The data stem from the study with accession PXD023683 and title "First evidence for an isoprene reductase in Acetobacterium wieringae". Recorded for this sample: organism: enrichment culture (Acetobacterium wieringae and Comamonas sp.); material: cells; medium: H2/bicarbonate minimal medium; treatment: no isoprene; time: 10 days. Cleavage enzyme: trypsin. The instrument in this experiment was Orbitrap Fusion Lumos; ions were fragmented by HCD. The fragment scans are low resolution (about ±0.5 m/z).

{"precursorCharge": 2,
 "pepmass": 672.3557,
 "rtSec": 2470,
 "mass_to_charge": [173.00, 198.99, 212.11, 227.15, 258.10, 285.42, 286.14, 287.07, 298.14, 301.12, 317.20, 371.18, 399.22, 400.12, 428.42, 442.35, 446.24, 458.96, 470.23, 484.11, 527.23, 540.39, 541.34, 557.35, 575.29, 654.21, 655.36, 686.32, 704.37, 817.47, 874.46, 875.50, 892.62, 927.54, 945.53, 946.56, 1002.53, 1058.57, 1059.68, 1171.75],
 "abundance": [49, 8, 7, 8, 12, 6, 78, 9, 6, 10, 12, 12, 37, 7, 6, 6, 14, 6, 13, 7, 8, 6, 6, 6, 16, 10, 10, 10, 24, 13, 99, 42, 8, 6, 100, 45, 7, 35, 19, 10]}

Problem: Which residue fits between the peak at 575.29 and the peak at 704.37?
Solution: The two peaks differ by 129.08; this matches glutamate (E), residue mass 129.04.

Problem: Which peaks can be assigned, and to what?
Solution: [(317.20, "y3 +GLK"), (446.24, "y4 +E"), (575.29, "y5 +E"), (704.37, "y6 +E"), (817.47, "y7 +I"), (874.46, "y8 +G"), (945.53, "y9 +A"), (1058.57, "y10 +I"), (1171.75, "y11 +I"), (173.00, "b1 +[Carbamyl]-E"), (286.14, "b2 +I"), (399.22, "b3 +I"), (470.23, "b4 +A"), (527.23, "b5 +G"), (557.35, "y5-H2O"), (686.32, "y6-H2O"), (927.54, "y9-H2O"), (258.10, "a2"), (371.18, "a3"), (442.35, "a4"), (400.12, "b3 isotope"), (875.50, "y8 isotope"), (946.56, "y9 isotope"), (1059.68, "y10 isotope")]

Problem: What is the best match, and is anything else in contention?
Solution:
#1 [Carbamyl]-EIIAGIEEEGLK (0.90)

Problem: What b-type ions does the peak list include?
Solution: b1, b2, b3, b4 and b5.

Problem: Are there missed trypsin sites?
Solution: No, none.